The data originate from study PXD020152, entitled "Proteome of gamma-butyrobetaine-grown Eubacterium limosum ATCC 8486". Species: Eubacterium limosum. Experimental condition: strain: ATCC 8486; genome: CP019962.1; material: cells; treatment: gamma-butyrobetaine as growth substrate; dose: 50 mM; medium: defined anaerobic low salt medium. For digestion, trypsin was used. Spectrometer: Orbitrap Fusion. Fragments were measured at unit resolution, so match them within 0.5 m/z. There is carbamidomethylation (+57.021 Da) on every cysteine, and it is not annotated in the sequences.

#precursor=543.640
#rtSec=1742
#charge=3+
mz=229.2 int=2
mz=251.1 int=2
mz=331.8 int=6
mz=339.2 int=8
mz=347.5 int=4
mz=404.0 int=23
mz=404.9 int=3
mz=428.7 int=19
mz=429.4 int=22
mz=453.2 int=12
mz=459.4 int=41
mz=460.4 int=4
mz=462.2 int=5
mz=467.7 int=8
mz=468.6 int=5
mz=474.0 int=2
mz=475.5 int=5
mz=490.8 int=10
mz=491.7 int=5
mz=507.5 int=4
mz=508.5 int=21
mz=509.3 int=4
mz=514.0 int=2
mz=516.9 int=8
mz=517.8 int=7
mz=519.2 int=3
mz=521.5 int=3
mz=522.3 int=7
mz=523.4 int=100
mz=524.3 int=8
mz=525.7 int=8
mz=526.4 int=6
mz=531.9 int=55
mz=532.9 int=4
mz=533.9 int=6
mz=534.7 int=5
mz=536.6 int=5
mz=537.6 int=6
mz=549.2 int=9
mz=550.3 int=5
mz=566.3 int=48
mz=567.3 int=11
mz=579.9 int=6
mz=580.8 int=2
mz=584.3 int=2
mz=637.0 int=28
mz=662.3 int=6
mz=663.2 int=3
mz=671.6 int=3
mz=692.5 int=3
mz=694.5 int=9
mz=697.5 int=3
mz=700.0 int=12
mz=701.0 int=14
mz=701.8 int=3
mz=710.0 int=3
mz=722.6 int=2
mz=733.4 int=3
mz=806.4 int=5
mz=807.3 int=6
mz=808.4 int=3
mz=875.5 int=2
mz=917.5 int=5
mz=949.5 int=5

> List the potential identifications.
EVQNLKPSALSMLAK
Estimated confidence: 0.99

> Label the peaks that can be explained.
y10++ (523.4); b10-H2O++ (531.9); b5-H2O+ (566.3); y9++ (459.4); y12++ (637.0); y13++ (701.0); b4-H2O+ (453.2); b6-H2O+ (694.5); y5+ (549.2); b3-H2O+ (339.2); y6+ (662.3); y11++ (579.9); y9+ (917.5); y7+ (733.4); y6+ isotope (663.2); b2+ (229.2)

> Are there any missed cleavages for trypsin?
None present.